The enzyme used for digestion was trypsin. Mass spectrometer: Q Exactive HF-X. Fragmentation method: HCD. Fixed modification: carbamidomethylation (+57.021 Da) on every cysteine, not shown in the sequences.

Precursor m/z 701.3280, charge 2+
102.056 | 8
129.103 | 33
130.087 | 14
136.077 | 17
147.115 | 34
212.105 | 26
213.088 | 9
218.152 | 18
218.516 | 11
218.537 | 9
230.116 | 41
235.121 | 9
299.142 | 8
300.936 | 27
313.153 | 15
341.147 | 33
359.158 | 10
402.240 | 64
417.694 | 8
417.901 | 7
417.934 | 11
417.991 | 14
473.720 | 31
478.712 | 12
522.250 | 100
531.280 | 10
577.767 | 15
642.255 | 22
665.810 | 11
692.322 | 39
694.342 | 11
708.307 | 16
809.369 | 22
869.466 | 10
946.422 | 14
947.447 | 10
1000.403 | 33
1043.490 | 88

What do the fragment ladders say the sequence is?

A precursor at m/z 701.3280 with charge 2+ means a neutral mass of 1400.641 Da.

Series: y; read from: C-terminus; start: water plus a proton (19.018):
y1 147.115: +128.097 = K
y2 218.152: +71.037 = A
y4 402.240: +184.088 = a gap (could be P + S, in either order)
y5 531.280: +129.040 = E
y6 694.342: +163.062 = Y
y7 809.369: +115.027 = D
y8 946.422: +137.053 = H
y9 1043.490: +97.068 = P
Interval from the last y ion to the full peptide (MH+): 358.16 = residues not identified by this step

b series, reading in from the N-terminus, initial value a proton (1.007):
b(n) 230.116: +229.109 = a gap (could be Q + T, in either order)
b(n) 359.158: +129.042 = E
b(n) 708.307: +349.149 = a gap (could be W + Y, in either order)
b(n) 1000.403: +292.096 = a gap (could be E + Y, in either order)

What the steps support is [229.109]EPHDYE[184.088]AK; they leave the rest open.

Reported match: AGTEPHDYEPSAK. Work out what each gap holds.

229.109 = AGT (calculated 229.106)
184.088 = PS (calculated 184.085)
Calculated mass 1400.621 Da; observed 1400.641 Da.

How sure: 99%
Peaks accounted for:
mz,ion
102.056,immonium E
129.103,y_1-H2O
130.087,y_1-NH3
136.077,immonium Y
147.115,y_1
212.105,b_3-H2O
218.152,y_2
230.116,b_3
235.121,int PH
341.147,b_4-H2O
359.158,b_4
402.240,y_4
473.720,y_8^2
522.250,y_9^2
531.280,y_5
577.767,y_10-H2O^2
642.255,int PHDYE
665.810,y_12^2
692.322,parent-H2O^2
694.342,y_6
708.307,b_7
809.369,y_7
946.422,y_8
1000.403,b_9
1043.490,y_9